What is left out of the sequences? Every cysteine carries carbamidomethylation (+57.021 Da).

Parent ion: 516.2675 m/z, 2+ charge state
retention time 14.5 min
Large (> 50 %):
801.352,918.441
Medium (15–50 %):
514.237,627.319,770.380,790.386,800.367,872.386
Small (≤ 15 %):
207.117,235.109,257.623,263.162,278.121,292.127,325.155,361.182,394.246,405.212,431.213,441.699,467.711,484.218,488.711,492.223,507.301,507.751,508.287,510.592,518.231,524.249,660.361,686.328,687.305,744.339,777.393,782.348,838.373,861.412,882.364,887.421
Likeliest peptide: IGAYIHDSR (confidence 99%)
PTMs: none
Chemical formula: C45H70N14O14
Precursor error: +0.8 ppm
Explained intensity: 38%
Backbone bonds with an ion: 6 of 8
Order not shown by the fragments: H6-D7, S8-R9
Assigned peaks: 257.62 y4 2+; 292.13 internal GAY; 405.21 b4; 431.21 y7 2+; 507.75 precursor-NH3 2+; 514.24 y4; 627.32 y5; 770.38 b7; 790.39 y6; 861.41 y7; 918.44 y8

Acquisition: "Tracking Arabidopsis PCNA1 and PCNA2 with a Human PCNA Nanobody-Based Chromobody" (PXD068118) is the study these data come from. Sample origin: Arabidopsis thaliana. Recorded for this sample: material: flower buds; genotype: pPCNA1-PCNA1-TagRFP expressing; treatment: pull-down with RFP-Trap; extract: formaldehyde cross-linked RFP-Trap immunoprecipitate. The proteins were cleaved with trypsin. Source instrument: timsTOF Pro 2.